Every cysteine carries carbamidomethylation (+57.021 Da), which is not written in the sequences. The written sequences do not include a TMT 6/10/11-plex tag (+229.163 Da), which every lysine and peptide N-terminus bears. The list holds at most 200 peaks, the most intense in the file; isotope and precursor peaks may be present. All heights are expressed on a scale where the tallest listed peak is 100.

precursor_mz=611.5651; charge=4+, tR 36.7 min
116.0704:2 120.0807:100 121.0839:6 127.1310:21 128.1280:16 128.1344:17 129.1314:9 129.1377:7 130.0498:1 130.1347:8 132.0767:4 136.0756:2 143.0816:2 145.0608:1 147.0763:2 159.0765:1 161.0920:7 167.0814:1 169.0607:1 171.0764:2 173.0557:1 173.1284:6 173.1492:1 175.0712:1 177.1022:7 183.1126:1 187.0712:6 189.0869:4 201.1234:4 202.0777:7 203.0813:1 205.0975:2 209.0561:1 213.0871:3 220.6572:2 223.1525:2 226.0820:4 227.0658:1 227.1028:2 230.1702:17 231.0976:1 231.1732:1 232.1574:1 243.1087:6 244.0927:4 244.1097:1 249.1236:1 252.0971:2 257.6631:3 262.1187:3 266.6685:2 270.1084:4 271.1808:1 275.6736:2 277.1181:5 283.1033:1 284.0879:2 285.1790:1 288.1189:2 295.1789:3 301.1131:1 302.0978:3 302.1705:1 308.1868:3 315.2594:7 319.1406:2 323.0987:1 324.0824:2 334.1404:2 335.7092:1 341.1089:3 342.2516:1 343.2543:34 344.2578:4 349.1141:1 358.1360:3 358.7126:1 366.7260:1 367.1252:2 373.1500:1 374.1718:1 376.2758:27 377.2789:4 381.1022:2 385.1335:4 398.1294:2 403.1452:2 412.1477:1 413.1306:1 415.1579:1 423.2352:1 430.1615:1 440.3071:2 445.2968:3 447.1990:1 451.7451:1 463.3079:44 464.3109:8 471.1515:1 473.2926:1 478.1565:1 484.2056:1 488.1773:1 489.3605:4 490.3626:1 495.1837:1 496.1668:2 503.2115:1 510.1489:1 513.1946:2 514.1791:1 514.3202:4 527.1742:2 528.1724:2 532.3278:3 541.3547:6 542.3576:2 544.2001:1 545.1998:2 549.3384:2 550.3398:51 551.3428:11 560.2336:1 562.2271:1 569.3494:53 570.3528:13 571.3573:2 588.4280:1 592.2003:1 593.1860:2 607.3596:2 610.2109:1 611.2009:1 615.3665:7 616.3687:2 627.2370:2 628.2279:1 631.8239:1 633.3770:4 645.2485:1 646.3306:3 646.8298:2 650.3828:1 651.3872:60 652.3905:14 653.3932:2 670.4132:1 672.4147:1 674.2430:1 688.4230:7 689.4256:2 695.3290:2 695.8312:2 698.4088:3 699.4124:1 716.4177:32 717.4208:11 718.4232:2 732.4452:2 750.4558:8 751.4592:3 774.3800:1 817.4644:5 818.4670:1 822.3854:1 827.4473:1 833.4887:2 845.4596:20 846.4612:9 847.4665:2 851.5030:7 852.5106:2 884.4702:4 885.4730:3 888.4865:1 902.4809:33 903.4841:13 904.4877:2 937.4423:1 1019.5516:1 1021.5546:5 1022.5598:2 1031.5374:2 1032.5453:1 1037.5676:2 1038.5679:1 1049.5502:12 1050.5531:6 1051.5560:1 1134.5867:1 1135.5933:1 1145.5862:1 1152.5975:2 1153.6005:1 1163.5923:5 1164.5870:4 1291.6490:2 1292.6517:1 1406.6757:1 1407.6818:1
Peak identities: y(1) +K = 376.2758 | y(2) +S = 463.3079 | y(2)++ = 232.1574 | y(3) +S = 550.3398 | y(3)++ = 275.6736 | y(4) +T = 651.3872 | y(5) +V = 750.4558 | y(6) +T = 851.5030 | y(8) +GE = 1037.5676 | y(9) +D = 1152.5975 | b(1) +L = 343.2543 | b(2) +P = 440.3071 | b(3) +E = 569.3494 | b(4) +F = 716.4177 | b(5) +E = 845.4596 | b(6) +G = 902.4809 | b(7) +F = 1049.5502 | b(8) +N = 1163.5923 | b(9) +Q = 1291.6490 | b(10) +D = 1406.6757 | y(2)-H2O = 445.2968 | y(2)-H2O++ = 223.1525 | y(3)-H2O = 532.3278 | y(3)-H2O++ = 266.6685 | y(4)-H2O = 633.3770 | y(5)-H2O = 732.4452 | y(5)-H2O++ = 366.7260 | y(6)-H2O = 833.4887 | y(8)-H2O = 1019.5516 | y(9)-H2O = 1134.5867 | y(10)-H2O++ = 631.8239 | b(4)-H2O = 698.4088 | b(5)-H2O = 827.4473 | b(6)-H2O = 884.4702 | b(7)-H2O = 1031.5374 | b(8)-H2O = 1145.5862 | a(1) = 315.2594 | a(3) = 541.3547 | a(4) = 688.4230 | a(5) = 817.4644 | a(7) = 1021.5546 | a(8) = 1135.5933 | int. DG-CO = 145.0608 | int. SS-CO = 147.0763 | int. EG-CO = 159.0765 | int. TS-CO = 161.0920 | int. EG-H2O = 169.0607 | int. TS-H2O = 171.0764 | int. DG = 173.0557 | int. TV-CO = 173.1284 | int. SS = 175.0712 | int. GF-CO = 177.1022 | int. TV-H2O = 183.1126 | int. EG = 187.0712 | int. TS = 189.0869 | int. TV = 201.1234 | int. GF = 205.0975 | int. ET-H2O = 213.0871 | int. PE = 227.1028 | int. ET = 231.0976 | int. NQ = 243.1087 | int. QD = 244.0927 | int. EF-CO = 249.1236 | int. FN = 262.1187 | int. GET-H2O = 270.1084 | int. EF = 277.1181 | int. DGE-H2O = 284.0879 | int. GET = 288.1189 | int. QDG = 301.1131 | int. DGE = 302.0978 | int. TVT = 302.1705 | int. GFN = 319.1406 | int. FEG = 334.1404 | int. NQD = 358.1360 | int. PEF = 374.1718 | int. DGET = 403.1452 | int. NQDG = 415.1579 | int. GFNQ = 447.1990 | int. PEFE = 503.2115 | int. PEFEG = 560.2336 | imm(F) = 120.0807 | intact tag = 230.1702 | tag reporter = 127.1310 | tag reporter = 128.1280 | tag reporter = 128.1344 | tag reporter = 129.1314 | tag reporter = 129.1377 | tag reporter = 130.1347 | imm(F) M+1 = 121.0839 | intact tag M+1 = 231.1732 | int. NQ M+1 = 244.1097 | b(1) M+1 = 344.2578 | y(1) M+1 = 377.2789 | y(2) M+1 = 464.3109 | a(3) M+1 = 542.3576 | y(3) M+1 = 551.3428 | b(3) M+1 = 570.3528 | b(3) M+2 = 571.3573 | y(4) M+1 = 652.3905 | y(4) M+2 = 653.3932 | a(4) M+1 = 689.4256 | b(4)-H2O M+1 = 699.4124 | b(4) M+1 = 717.4208 | b(4) M+2 = 718.4232 | y(5) M+1 = 751.4592 | a(5) M+1 = 818.4670 | b(5) M+1 = 846.4612 | b(5) M+2 = 847.4665 | y(6) M+1 = 852.5106 | b(6)-H2O M+1 = 885.4730 | b(6) M+1 = 903.4841 | b(6) M+2 = 904.4877 | a(7) M+1 = 1022.5598 | b(7)-H2O M+1 = 1032.5453 | y(8) M+1 = 1038.5679 | b(7) M+1 = 1050.5531 | b(7) M+2 = 1051.5560 | y(9) M+1 = 1153.6005 | b(8) M+1 = 1164.5870 | b(9) M+1 = 1292.6517 | b(10) M+1 = 1407.6818
Ranking:
- LPEFEGFNQDGETVTSSK (prob. 0.99)
Modified residues: only the fixed ones
Formula: C102[13C]8H169N23[15N]2O37
Error: -0.3 ppm
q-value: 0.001
Residues the ladder does not order: G11-E12

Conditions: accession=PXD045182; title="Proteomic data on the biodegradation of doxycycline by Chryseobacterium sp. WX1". The analysed material came from Chryseobacterium sp. P567. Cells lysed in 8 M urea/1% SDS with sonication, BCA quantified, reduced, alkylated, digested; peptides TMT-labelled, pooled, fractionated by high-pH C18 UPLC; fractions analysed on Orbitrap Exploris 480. The digesting enzyme was trypsin. Run on Orbitrap Exploris 480, fragmented with HCD.